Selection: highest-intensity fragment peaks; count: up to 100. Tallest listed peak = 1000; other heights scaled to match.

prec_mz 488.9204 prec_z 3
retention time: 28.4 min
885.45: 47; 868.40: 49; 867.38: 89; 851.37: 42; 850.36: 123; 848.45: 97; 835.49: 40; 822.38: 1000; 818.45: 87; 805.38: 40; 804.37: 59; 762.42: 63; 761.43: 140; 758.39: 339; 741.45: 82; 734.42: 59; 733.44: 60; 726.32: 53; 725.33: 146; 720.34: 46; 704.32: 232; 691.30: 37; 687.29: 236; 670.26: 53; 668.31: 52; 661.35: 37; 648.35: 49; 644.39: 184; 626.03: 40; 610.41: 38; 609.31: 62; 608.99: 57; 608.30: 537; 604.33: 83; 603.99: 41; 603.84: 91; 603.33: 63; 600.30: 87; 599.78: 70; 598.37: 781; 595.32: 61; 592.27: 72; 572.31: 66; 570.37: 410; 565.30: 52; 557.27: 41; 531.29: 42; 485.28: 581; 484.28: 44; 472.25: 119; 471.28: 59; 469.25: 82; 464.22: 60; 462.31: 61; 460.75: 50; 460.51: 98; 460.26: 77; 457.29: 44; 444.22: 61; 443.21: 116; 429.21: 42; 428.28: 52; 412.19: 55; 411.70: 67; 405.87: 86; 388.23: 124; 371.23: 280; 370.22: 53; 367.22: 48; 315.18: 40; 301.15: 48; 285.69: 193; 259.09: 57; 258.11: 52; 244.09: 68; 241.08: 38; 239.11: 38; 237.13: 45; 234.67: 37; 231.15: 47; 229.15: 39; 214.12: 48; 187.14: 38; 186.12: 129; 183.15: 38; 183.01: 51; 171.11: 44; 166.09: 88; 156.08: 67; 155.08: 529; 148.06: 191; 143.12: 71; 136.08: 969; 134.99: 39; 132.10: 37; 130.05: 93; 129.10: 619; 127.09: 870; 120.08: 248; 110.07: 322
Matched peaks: y1+ +E at 148.06, y6+ at 704.32, y7+ +Y at 867.38, b3+ +GRT at 315.18, b5+ +LG at 485.28, b6+ +L at 598.37, b7+ +Y at 761.43, b8+ +G at 818.45, b10++ +KD at 531.29, b11++ +Q at 595.32, y1-H2O+ at 130.05, y2-H2O+ at 258.11, y2-NH3+ at 259.09, y6-NH3+ at 687.29, y7-NH3+ at 850.36, a5+ at 457.29, a6+ at 570.37, a7+ at 733.44, GKD internal at 301.15, YGKD internal at 464.22, Y immonium at 136.08
Proposed peptides:
#1 GRTLGLYGKDQQE	very high
Share of listed intensity explained: 32%
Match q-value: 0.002
Source protein: Glutathione S-transferase P (GSTP1, P09211)
Measured neutral mass: 1463.739 Da

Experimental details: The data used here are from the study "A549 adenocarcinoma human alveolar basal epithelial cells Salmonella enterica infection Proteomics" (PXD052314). The study covers Escherichia coli and Homo sapiens. Experimental condition: strain: A549; material: cells. A protease was not used on the sample before the peptides were measured. The measurements used Orbitrap Exploris 480 as the mass spectrometer and HCD for fragmentation.